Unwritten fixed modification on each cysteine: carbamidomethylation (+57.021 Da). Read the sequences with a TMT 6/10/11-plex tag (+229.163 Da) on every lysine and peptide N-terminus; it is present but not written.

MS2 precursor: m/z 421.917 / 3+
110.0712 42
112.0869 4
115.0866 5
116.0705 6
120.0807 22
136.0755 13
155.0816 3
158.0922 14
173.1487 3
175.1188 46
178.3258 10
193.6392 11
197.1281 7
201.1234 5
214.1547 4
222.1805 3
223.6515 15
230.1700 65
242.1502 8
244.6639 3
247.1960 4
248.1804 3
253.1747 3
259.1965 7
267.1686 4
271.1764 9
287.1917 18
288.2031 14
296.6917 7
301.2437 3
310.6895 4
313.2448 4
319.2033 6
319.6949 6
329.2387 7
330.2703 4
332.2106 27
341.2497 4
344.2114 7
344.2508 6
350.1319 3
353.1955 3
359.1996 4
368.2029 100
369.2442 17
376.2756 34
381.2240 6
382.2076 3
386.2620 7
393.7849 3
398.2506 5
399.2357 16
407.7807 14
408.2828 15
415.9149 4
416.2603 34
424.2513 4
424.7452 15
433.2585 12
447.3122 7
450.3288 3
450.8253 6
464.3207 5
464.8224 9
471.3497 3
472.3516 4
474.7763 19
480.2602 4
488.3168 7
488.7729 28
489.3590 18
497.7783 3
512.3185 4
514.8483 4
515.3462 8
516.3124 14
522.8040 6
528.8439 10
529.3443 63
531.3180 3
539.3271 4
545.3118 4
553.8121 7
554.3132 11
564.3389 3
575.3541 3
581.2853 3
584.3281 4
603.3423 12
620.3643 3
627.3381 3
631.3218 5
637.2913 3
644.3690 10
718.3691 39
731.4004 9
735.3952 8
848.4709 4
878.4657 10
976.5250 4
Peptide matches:
1) RFSDIQIR (confidence 0.99)
Modifications: only the fixed ones | Molecular formula: C53[13C]4H95N16[15N]O15 | Theoretical neutral mass: 1262.7298 Da | Matched intensity: 55% | Bonds covered: 7 of 7 | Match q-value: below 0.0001 | Protein match: C-1-tetrahydrofolate synthase, cytoplasmic (MTHFD1, P11586) | Residues: 488-495 | Precursor neutral mass: 1262.729 Da | Order not shown by the fragments: none
Matched peaks: b4++ = 368.2029 | whole tag = 230.1700 | y4 = 529.3443 | y1 = 175.1188 | b4-NH3 = 718.3691 | y3 = 416.2603 | b6++ = 488.7729 | imm F = 120.0807 | y3-NH3 = 399.2357 | b5++ = 424.7452 | y1-NH3 = 158.0922 | y2 = 288.2031 | b2-NH3 = 516.3124 | b3-NH3 = 603.3423 | b1++ = 193.6392 | y5 = 644.3690 | y7 = 878.4657 | y2-NH3 = 271.1764 | y6 = 731.4004 | b4 = 735.3952 | internal-IQ = 242.1502 | y3-H2O = 398.2506 | y4-NH3 = 512.3185 | b6 = 976.5250 | b2++ = 267.1686 | b7++ = 545.3118 | b3++ = 310.6895 | parent-H2O+++ = 415.9149 | internal-IQ-CO = 214.1547 | b4-H2O++ = 359.1996 | imm R-NH3 = 112.0869 | b5 = 848.4709 | b6-NH3++ = 480.2602 | b3 = 620.3643 | y5-NH3 = 627.3381 | internal-FSD = 350.1319

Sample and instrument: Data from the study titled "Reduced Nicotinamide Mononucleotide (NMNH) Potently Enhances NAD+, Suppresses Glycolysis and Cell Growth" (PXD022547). Biological source: Homo sapiens. For digestion, trypsin was used. Instrument used: Orbitrap Fusion Lumos. Fragmentation used: HCD.